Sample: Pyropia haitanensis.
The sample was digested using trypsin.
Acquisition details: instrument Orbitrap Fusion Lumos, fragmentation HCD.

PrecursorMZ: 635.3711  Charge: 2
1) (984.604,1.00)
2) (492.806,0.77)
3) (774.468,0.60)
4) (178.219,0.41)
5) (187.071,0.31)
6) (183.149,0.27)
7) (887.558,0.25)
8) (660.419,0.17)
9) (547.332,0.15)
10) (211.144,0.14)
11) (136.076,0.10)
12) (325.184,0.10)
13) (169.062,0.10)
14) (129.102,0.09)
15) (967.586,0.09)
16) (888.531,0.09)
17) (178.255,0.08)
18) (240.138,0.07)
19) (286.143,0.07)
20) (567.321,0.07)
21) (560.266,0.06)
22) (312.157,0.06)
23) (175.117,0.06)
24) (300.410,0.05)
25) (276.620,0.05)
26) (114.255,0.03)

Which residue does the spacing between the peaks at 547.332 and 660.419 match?
Here the gap is 113.087, a match for leucine or isoleucine (L/I) with its residue mass of 113.084.

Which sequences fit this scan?
EGVPLNLFRPK 0.99

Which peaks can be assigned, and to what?
129.102 is y1-18, 169.062 is b2-18, 183.149 is internal PL-28, 187.071 is b2, 211.144 is internal PL, 286.143 is b3, 492.806 is y8(2+), 547.332 is y4, 660.419 is y5, 774.468 is y6, 887.558 is y7, 967.586 is y8-17, 984.604 is y8